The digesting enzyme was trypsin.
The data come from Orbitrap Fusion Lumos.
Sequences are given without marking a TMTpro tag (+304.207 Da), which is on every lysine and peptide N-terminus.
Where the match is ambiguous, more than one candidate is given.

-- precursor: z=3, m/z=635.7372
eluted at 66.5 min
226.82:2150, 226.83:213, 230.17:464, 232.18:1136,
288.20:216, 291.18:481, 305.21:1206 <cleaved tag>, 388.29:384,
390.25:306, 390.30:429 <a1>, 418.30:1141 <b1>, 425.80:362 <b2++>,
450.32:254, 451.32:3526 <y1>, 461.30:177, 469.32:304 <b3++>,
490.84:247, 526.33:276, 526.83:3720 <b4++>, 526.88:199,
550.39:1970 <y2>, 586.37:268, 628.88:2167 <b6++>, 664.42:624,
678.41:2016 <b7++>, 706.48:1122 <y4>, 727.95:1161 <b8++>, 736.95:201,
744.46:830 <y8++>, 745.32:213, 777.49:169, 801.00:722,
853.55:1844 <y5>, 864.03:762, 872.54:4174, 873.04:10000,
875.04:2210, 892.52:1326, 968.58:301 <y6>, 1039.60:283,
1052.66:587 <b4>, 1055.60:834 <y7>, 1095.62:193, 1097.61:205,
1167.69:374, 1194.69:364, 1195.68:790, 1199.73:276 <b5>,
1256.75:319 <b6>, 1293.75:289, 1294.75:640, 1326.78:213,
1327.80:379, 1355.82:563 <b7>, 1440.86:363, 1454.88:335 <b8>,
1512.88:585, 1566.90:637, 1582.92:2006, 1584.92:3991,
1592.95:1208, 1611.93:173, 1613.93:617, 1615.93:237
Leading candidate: LKSDFGVVK
P(correct): 99%
Runners-up: none found
Modified residues: only the fixed ones
Precursor error: -1.0 ppm
Measured neutral mass: 1904.190 Da